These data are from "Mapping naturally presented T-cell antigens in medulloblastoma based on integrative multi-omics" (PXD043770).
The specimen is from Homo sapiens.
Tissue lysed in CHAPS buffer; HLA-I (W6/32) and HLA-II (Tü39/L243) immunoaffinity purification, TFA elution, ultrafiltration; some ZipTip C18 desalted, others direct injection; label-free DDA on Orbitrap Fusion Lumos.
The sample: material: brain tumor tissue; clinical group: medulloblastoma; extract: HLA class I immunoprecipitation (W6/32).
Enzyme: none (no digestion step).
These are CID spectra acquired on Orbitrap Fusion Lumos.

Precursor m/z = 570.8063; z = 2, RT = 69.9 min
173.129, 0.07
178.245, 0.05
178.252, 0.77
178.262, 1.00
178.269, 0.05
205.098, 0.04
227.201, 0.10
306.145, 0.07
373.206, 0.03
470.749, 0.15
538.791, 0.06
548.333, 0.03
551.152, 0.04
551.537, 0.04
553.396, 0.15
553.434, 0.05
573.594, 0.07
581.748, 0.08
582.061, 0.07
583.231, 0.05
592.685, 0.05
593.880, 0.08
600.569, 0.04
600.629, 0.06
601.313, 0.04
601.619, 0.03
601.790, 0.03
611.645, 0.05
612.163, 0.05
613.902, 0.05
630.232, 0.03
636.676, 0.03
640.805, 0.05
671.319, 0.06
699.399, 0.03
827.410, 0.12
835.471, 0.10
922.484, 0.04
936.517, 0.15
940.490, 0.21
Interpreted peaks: 205.098 y1, 306.145 y2, 671.319 y5, 827.410 y7, 940.490 y8, 470.749 y8++, 835.471 b8, 936.517 b9, 922.484 y8-H2O, 173.129 a2
Rank 1: SIIGVHLDTW
Chance of being right: 99%
Also possible: none close
Mods: none
Molecular formula: C53H81N13O15
Monoisotopic mass: 1139.5975 Da
Mass error: +0.5 ppm
Bonds covered: 5 of 9
Source protein: SPRY domain-containing SOCS box protein 3 (SPSB3, Q6PJ21)
Position in protein: 218-227
Organism: Homo sapiens
Observed mass: 1139.598 Da